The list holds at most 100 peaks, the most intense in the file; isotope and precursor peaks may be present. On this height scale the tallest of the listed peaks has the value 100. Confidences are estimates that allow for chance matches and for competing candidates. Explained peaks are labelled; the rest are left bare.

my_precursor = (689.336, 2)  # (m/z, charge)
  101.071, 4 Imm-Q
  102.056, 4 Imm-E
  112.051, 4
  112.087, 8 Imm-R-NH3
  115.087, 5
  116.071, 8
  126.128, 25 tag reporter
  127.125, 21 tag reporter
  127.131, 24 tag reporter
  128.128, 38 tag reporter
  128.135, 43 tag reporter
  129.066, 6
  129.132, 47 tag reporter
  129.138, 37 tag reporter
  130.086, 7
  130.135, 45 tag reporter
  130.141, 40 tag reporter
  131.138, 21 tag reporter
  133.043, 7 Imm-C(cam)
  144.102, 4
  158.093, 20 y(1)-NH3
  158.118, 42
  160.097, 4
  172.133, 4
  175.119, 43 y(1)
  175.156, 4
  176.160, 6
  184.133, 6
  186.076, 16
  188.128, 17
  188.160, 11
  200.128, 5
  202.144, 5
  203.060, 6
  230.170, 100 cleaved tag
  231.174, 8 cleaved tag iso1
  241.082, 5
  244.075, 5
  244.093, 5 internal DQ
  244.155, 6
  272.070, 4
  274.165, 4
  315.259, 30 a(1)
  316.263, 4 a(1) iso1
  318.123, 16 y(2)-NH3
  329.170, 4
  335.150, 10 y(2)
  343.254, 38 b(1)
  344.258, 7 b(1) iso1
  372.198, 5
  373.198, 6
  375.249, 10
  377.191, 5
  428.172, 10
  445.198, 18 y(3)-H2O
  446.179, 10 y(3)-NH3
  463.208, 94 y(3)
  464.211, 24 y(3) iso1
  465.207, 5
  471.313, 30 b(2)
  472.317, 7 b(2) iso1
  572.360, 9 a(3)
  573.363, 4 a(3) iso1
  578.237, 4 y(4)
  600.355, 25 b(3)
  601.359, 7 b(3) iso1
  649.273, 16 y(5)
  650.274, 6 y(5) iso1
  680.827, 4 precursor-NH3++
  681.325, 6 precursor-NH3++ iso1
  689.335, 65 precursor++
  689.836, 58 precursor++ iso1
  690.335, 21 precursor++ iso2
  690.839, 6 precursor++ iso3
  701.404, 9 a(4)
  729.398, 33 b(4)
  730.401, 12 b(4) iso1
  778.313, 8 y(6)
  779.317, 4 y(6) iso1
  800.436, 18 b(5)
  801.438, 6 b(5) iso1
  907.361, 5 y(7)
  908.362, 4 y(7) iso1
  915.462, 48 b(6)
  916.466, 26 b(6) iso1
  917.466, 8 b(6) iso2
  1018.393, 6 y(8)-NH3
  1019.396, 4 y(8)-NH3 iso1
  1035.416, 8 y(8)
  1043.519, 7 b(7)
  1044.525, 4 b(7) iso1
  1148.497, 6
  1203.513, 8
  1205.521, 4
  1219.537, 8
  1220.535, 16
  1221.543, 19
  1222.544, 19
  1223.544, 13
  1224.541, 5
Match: [TMT6plex]-LQEEADQC[Carbamidomethyl]R, 99%
Mods: a TMT 6/10/11-plex tag on the N-terminus and carbamidomethylation on C8; Chemical formula: C52[13C]4H93N16[15N]O21S; Theoretical neutral mass: 1376.6557 Da; Matched intensity: 80%; Bond coverage: 8 of 8; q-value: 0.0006; Protein match: FYVE and coiled-coil domain-containing protein 1 (Fyco1, Q8VDC1); Protein positions: 676-684; Residues whose order the peaks leave open: none

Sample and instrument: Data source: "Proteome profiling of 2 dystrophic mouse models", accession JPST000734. The analysed material came from Mus musculus. Sample conditions: strain: C57BL/6 background; material: tibialis anterior muscle; health: mixed: healthy and Duchenne muscular dystrophy models; time: 16 weeks of age; multiplexed genotypes: wild type, mdx, mdx52 (3 mice each); fraction: IEF fraction 23. Proteolysis was carried out with trypsin. The fragmentation method was HCD, and the measurements were made on Q Exactive.